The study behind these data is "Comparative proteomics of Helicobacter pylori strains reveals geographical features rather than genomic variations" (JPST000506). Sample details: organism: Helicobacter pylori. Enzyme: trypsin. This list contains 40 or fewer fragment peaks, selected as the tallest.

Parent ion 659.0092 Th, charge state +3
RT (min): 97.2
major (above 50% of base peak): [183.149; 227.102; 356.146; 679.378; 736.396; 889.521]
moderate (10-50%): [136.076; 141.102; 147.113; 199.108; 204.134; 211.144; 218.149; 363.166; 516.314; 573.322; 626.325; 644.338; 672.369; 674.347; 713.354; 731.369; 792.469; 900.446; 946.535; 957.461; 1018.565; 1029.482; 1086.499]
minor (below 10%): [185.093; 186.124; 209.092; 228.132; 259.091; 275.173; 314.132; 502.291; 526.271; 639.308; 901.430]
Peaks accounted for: immonium Y = 136.076, y1+ = 147.113, b1+ = 186.124, y2+ = 218.149, internal-PEE = 356.146, internal-YAQ = 363.166, y5+ = 516.314, b5-NH3+ = 526.271, b6-H2O+ = 626.325, b6+ = 644.338, internal-PIYAQV = 672.369, y6+ = 679.378, b7-H2O+ = 713.354, b7+ = 731.369, y7+ = 792.469, y8+ = 889.521, b9+ = 957.461, y9+ = 1018.565, b10+ = 1086.499
Peptide candidates:
- [+57.0215]-KTGQATSPEEPIYAQVAK (uncertain)
- K[+57.0215]TGQATSPEEPIYAQVAK (outside chance)
The fragments leave the site open.
Protein match: CagA (cagA, Q8KZI3); Measured neutral mass: 1974.006 Da